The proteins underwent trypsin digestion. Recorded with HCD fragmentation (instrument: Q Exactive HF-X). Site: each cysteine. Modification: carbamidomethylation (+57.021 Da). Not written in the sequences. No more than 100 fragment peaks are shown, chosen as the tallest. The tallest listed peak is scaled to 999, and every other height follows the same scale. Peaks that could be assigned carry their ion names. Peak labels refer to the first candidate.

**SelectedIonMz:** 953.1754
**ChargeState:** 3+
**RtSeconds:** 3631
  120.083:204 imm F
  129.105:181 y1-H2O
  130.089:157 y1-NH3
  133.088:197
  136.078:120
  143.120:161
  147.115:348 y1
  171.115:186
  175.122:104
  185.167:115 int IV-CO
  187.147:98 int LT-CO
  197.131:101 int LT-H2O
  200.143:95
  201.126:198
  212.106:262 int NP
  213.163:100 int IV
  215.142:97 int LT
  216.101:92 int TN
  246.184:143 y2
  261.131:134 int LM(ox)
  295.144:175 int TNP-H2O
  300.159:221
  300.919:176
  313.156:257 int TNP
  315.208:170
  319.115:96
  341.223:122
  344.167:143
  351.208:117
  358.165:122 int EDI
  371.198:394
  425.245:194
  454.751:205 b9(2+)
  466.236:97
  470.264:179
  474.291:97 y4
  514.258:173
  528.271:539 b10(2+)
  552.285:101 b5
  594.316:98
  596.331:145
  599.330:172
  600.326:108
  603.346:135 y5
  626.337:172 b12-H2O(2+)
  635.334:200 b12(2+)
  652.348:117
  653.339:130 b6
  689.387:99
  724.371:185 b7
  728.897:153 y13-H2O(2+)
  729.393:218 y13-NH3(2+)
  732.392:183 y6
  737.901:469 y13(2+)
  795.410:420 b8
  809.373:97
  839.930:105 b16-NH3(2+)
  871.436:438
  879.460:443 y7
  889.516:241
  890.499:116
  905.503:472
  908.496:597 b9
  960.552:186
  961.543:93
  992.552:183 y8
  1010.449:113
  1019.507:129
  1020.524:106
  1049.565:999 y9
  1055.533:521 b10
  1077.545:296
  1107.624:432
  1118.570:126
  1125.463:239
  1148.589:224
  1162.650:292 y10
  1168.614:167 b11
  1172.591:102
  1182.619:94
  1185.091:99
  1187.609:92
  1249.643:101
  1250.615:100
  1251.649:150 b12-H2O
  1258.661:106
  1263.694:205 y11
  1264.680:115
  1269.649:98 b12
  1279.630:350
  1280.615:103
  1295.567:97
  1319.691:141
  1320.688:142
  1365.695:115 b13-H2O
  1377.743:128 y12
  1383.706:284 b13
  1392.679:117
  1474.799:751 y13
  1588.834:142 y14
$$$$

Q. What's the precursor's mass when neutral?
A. From (m/z − 1.00728) × 3 we get 2856.504 Da.

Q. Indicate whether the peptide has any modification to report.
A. Yes; oxidation on M10.

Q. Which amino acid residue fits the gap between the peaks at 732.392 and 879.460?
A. The peaks are 147.068 apart, matching phenylalanine (F) with residue mass 147.068.

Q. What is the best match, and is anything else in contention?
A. VVDHTTAALM(ox)LTNPNTLGLFEEDIVK (99%)
Probable co-eluting peptide: IGVDEIMAGDPGVFQVMK, charge 2, m/z 953.49; its peaks: b2 171.115, b5 514.258, y8 905.503, y9 1020.524, y11 1148.589, y12 1279.630